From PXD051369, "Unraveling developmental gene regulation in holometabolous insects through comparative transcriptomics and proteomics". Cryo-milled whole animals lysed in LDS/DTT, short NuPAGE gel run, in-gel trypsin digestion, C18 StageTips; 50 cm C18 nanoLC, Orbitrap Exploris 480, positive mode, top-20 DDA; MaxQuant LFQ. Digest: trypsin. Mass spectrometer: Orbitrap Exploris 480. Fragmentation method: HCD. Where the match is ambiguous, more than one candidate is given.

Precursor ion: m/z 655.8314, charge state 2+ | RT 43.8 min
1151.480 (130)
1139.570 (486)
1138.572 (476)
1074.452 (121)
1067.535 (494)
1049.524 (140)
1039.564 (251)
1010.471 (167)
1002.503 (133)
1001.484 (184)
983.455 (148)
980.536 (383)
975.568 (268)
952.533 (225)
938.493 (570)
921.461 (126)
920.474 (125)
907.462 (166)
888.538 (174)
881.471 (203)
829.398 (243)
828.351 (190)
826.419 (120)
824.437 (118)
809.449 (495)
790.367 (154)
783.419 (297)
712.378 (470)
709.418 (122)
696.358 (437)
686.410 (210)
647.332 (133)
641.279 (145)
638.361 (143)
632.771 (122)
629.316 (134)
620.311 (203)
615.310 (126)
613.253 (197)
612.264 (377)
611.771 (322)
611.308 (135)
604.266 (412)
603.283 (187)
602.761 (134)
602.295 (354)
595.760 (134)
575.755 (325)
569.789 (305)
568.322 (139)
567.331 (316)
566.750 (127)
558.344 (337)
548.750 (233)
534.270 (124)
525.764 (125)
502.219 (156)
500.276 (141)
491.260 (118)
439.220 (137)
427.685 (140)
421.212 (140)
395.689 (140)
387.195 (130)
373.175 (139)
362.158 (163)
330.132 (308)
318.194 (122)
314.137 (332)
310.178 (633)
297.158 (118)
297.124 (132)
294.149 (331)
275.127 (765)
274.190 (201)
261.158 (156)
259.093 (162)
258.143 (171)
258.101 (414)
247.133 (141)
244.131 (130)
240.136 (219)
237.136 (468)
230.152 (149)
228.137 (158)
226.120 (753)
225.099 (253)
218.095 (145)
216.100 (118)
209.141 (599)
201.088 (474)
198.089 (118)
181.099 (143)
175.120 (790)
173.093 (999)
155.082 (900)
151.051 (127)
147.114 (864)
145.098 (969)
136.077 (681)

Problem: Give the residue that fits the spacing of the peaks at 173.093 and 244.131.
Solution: Spacing 71.038 -> alanine (A), residue mass 71.037.

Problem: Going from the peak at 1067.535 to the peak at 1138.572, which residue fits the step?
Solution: Spacing 71.037 -> alanine (A), residue mass 71.037.

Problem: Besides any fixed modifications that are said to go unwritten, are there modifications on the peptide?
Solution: None to report.

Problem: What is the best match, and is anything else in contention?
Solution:
1. ATAEEIEKEYK 99%

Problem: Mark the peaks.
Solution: imm. Y at 136.077, a(2) at 145.098, y(1) at 147.114, b(2)-H2O at 155.082, b(2) at 173.093, b(3)-H2O at 226.120, b(3) at 244.131, y(2) at 310.178, int AEE at 330.132, b(4) at 373.175, y(3)-H2O at 421.212, y(3) at 439.220, int EIEK at 500.276, b(5) at 502.219, y(8)++ at 534.270, y(9)++ at 569.789, y(10)-H2O++ at 611.308, b(6) at 615.310, y(10)++ at 620.311, y(5) at 696.358, y(6) at 809.449, y(7)-H2O at 920.474, y(7)-NH3 at 921.461, y(7) at 938.493, b(9) at 1001.484, y(8)-H2O at 1049.524, y(8) at 1067.535, y(9) at 1138.572, y(9) isotope at 1139.570

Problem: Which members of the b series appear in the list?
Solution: b2, b3, b4, b5, b6 and b9.

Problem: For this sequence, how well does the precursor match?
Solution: Error in ppm: +6.2 (calculated m/z 655.8274).

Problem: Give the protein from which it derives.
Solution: Steroid dehydrogenase (A0A8R2QYZ4), residues 86 to 96; it is shared, with other genes numbering 1.

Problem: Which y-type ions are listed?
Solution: y1, y2, y3, y5, y6, y7, y8, y9 and y10.